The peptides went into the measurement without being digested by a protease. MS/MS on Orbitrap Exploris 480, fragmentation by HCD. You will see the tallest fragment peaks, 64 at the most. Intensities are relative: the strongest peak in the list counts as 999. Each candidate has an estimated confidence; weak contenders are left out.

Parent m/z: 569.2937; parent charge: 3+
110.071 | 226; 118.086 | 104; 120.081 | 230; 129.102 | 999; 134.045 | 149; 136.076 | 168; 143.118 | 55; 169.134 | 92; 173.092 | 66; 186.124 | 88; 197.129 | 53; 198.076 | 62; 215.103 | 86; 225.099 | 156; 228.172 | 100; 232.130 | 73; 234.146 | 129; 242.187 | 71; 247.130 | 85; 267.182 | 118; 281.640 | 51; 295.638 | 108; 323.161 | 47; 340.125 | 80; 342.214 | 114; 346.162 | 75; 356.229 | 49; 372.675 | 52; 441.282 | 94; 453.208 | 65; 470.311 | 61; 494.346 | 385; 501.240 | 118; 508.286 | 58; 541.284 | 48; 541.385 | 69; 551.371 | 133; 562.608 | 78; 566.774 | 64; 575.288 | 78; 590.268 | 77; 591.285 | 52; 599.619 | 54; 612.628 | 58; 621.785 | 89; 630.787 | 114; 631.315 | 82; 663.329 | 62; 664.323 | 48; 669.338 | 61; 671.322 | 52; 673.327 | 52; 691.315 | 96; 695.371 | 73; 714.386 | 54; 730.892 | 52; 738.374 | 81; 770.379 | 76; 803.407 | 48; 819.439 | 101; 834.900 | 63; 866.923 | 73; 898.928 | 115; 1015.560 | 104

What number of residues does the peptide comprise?
The peptide is 15 residues long.

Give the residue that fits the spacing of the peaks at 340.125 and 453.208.
The step is 113.083; leucine or isoleucine (L/I) has residue mass 113.084 and matches it.

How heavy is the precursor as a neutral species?
In daltons, 1704.859, from (m/z − 1.00728) × 3.

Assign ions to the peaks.
234.146 [y2 +KS]; 819.439 [y7]; 1015.560 [y9 +PV]; 508.286 [y9^2]; 225.099 [b2 +SH]; 340.125 [b3 +D]; 453.208 [b4 +I]; 590.268 [b5 +H]; 295.638 [b5^2]; 691.315 [b6 +T]; 346.162 [b6^2]; 501.240 [b9^2 +PVN]; 630.787 [b11^2 +MQ]; 621.785 [b11-H2O^2]; 671.322 [b12-H2O^2]; 669.338 [int PVNMQV]; 110.071 [immonium H]

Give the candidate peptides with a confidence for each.
SHDIHTPVNMQVLKS
Confidence in the match: secure

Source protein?
Zinc finger CCCH-type antiviral protein 1-like (ZC3HAV1L, Q96H79, Homo sapiens), residues 128 to 142.

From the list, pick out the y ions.
y2, y7 and y9.